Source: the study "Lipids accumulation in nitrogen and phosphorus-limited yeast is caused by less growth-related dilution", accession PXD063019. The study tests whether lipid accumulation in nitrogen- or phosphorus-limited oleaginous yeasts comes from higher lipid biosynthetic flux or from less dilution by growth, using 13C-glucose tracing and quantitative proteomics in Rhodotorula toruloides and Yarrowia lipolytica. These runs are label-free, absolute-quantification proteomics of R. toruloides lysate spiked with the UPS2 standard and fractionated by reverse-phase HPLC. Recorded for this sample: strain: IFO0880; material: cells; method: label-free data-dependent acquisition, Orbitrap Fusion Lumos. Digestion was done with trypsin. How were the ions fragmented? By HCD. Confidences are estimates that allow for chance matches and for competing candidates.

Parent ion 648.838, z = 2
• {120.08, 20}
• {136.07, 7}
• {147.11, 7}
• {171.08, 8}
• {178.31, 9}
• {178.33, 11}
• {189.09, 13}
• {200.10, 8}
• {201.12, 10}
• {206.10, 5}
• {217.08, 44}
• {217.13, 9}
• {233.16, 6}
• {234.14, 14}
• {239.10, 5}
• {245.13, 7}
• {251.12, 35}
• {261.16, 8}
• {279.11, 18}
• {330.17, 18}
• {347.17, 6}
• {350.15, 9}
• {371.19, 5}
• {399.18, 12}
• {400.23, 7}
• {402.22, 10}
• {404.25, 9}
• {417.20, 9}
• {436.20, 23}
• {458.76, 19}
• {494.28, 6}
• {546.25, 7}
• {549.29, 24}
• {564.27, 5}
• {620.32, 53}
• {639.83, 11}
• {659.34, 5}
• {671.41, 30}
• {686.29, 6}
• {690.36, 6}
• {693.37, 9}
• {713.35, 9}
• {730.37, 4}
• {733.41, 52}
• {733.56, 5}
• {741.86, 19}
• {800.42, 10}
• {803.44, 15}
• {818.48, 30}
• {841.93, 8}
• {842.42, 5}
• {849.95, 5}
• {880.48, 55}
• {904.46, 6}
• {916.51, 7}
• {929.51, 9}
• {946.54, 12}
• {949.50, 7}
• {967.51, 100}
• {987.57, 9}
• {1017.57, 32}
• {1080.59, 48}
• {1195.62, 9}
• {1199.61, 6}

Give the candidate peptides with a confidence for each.
TDLSFLALSDSK, probability 0.99

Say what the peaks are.
120.08: imm. F | 147.11: y1 | 189.09: a2 | 201.12: internal LS | 217.08: b2 | 233.16: internal FL-CO | 234.14: y2 | 261.16: internal FL | 330.17: b3 | 399.18: b4-H2O | 417.20: b4 | 436.20: y4 | 546.25: b5-H2O | 549.29: y5 | 564.27: b5 | 620.32: y6 | 639.83: precursor-H2O 2+ | 659.34: b6-H2O | 730.37: b7-H2O | 733.41: y7 | 880.48: y8 | 949.50: y9-H2O | 967.51: y9 | 1080.59: y10 | 1195.62: y11
Likely also present: MFAQFGPIGSIK/2 at m/z 648.34, with 279.11: b2 | 350.15: b3 | 404.25: y4 | 671.41: y7 | 818.48: y8 | 946.54: y9 | 1017.57: y10